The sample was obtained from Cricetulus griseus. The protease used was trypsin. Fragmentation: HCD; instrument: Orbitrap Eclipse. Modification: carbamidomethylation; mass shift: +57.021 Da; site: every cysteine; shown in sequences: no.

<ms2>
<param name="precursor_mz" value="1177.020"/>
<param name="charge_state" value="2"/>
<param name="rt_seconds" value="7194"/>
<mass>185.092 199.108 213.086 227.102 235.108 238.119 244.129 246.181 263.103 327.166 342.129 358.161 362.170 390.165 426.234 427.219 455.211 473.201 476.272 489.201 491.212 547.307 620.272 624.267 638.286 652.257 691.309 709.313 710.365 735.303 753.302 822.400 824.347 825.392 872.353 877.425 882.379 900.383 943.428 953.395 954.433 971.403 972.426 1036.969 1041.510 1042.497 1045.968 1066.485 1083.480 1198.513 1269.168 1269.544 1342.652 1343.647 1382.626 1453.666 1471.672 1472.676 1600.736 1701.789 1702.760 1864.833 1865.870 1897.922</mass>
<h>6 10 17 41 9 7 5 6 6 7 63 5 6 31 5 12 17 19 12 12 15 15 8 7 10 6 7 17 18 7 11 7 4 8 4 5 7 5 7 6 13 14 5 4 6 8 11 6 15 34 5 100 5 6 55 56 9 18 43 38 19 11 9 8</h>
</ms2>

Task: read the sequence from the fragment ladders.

In neutral form, the 2+ precursor at m/z 1177.020 has a mass of 2352.025 Da.

y series, C-terminal end first, starting from the mass of water plus a proton (19.018):
y2 246.181: +227.163 = a gap that fits K + V (order open)
y4 476.272: +230.091 = a gap that fits E + T, or M + V (order open)
y5 547.307: +71.035 = A
y6 710.365: +163.058 = Y
y7 825.392: +115.027 = D
y8 954.433: +129.041 = E
y9 1083.480: +129.047 = E
y10 1198.513: +115.033 = D
y11 1269.544: +71.031 = A
y12 1382.626: +113.082 = L/I
y13 1453.666: +71.040 = A
y14 1600.736: +147.070 = F
y15 1701.789: +101.053 = T
y16 1864.833: +163.044 = Y
Last y -> MH+ (whole peptide): 488.20 = an unread stretch

Start at 1.007 (a proton) and follow the b series from the N-terminus:
b2 263.103: +262.096 = a gap that fits D + F, or M + M (order open)
b4 489.201: +226.098 = a gap that fits E + P (order open)
b5 652.257: +163.056 = Y
b6 753.302: +101.045 = T
b7 900.383: +147.081 = F
b8 971.403: +71.020 = A

Reading, N- to C-terminus: <gap 262.096><gap 226.098>YTFALADEEDYA<gap 230.091><gap 227.163> (unresolved stretches are given as masses). L stands for leucine or isoleucine, which have the same mass.

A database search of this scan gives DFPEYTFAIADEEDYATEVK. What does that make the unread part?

262.096 = DF (calculated 262.095)
226.098 = PE (calculated 226.095)
230.091 = TE (calculated 230.090)
227.163 = VK (calculated 227.163)
Its calculated mass is 2352.032 Da, and the precursor gives 2352.025.

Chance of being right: 0.99
Fragment annotation: 1269.544 y11 | 1453.666 y13 | 1382.626 y12 | 1600.736 y14 | 227.102 int. PE | 1701.789 y15 | 1198.513 y10 | 390.165 int. PEY | 710.365 y6 | 709.313 int. PEYTFA | 1083.480 y9 | 547.307 y5 | 491.212 int. PEYT | 971.403 b8 | 954.433 y8 | 476.272 y4 | 489.201 b4 | 753.302 b6 | 1045.968 y18²⁺ | 1864.833 y16 | 199.108 int. PE-CO | 235.108 a2 | 825.392 y7 | 624.267 a5 | 735.303 b6-H2O | 882.379 b7-H2O | 263.103 b2 | 246.181 y2 | 953.395 b8-H2O | 652.257 b5 | 1066.485 b9-H2O | 900.383 b7 | 1036.969 y18-H2O²⁺